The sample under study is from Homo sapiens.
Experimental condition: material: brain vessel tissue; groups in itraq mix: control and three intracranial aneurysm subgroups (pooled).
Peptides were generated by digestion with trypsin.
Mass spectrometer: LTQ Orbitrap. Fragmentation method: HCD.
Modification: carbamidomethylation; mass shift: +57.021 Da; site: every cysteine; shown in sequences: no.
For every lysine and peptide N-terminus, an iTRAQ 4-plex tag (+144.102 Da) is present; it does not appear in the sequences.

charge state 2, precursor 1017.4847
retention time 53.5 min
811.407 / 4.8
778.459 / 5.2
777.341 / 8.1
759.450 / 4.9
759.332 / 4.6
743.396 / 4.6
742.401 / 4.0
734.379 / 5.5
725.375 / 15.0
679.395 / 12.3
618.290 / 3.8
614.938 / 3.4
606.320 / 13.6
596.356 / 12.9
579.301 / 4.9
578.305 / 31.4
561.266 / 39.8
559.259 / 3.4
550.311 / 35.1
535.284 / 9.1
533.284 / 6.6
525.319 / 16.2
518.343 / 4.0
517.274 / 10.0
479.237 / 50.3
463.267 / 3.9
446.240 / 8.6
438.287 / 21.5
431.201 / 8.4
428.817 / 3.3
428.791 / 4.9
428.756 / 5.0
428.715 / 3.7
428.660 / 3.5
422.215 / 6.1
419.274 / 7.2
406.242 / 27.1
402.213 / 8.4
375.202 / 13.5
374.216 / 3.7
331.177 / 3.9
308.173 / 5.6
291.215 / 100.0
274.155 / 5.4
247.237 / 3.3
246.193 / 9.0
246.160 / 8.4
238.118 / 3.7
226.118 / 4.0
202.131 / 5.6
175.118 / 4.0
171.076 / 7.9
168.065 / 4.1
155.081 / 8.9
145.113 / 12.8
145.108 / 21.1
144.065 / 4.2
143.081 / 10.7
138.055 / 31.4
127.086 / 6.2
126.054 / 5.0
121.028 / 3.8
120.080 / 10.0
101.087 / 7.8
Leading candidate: ETADTDTADQVM(ox)ASFK
Match confidence: 0.99
Elemental formula: C79[13C]6H136N20[15N]2O33S | Calculated mass: 2032.9503 Da | Precursor error: +2.2 ppm | Bonds covered: 10 of 15 | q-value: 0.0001 | Neutral mass: 2032.955 Da
Ions assigned: 291.215 y1 | 438.287 y2 | 525.319 y3 | 596.356 y4 | 743.396 y5 | 274.155 b1 | 375.202 b2 | 446.240 b3 | 561.266 b4 | 777.341 b6 | 679.395 y5-CH4SO | 725.375 y5-H2O | 778.459 y6-CH4SO | 759.332 b6-H2O | 246.160 a1 | 120.080 immonium F